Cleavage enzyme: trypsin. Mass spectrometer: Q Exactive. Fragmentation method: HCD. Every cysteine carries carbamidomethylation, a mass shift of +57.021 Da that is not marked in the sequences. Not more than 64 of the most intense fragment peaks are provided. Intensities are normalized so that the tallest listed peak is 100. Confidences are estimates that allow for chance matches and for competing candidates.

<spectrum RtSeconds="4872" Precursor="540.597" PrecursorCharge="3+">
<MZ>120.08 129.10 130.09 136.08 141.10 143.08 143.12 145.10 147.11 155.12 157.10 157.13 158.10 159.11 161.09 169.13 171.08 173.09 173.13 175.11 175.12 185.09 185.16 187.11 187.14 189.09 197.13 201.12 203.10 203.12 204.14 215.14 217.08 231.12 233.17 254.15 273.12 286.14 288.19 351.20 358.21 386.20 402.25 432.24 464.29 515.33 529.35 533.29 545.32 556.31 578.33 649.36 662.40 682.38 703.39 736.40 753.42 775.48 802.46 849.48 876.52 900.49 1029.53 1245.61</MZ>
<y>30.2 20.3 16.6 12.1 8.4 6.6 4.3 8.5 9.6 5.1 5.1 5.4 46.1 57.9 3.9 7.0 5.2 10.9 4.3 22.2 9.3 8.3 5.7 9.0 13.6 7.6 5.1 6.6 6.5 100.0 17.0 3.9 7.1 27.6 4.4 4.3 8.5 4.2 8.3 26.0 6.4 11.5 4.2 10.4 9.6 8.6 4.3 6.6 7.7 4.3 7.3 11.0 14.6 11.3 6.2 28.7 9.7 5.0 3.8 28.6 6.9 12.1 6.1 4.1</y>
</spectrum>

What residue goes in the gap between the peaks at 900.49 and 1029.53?
The gap amounts to 129.04; the matching residue is glutamate (E) at residue mass 129.04.

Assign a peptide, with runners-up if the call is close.
SVSTDTEFAHLAWR
Match confidence: 99%
Other possibilities: none

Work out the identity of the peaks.
175.12 is y(1), 432.24 is y(3), 545.32 is y(4), 682.38 is y(5), 753.42 is y(6), 900.49 is y(7), 1029.53 is y(8), 1245.61 is y(10), 187.11 is b(2), 736.40 is y(6)-NH3, 159.11 is a(2), 120.08 is immonium F

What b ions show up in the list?
b2.